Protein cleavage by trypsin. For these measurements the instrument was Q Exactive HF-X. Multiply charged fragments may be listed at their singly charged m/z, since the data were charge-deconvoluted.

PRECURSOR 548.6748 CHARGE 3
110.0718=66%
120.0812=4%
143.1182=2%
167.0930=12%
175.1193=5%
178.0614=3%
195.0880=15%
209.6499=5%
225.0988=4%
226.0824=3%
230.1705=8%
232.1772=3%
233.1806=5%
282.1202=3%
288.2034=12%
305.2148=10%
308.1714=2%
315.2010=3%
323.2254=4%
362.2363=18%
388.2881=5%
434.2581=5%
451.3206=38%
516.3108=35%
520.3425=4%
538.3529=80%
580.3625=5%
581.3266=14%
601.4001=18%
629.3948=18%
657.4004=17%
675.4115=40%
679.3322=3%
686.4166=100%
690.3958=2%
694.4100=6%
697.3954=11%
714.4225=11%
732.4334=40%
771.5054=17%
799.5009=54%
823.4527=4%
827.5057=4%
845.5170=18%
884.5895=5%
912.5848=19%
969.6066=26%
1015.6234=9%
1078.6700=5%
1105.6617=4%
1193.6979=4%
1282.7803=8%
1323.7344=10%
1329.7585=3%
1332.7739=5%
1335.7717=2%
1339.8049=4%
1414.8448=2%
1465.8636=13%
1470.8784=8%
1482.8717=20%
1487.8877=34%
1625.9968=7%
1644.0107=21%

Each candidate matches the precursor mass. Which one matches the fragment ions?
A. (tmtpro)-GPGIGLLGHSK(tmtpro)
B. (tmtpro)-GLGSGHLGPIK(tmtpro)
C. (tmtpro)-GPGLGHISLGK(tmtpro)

A
How many b and y ions match? 15 for A, 4 for B and 8 for C.

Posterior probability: 99%
Peak assignments:
110.0718  immonium H
167.0930  internal GH-CO
195.0880  internal GH
225.0988  internal HS
282.1202  internal GHS
305.2148  intact tag
308.1714  internal LGH
362.2363  b1
451.3206  y1
516.3108  b3
520.3425  y2-H2O
538.3529  y2
601.4001  a4
629.3948  b4
657.4004  y3-H2O
675.4115  y3
686.4166  b5
714.4225  y4-H2O
732.4334  y4
771.5054  a6
799.5009  b6
827.5057  y5-H2O
845.5170  y5
884.5895  a7
912.5848  b7
969.6066  b8
1015.6234  y7
1193.6979  b10
1282.7803  y10
1644.0107  parent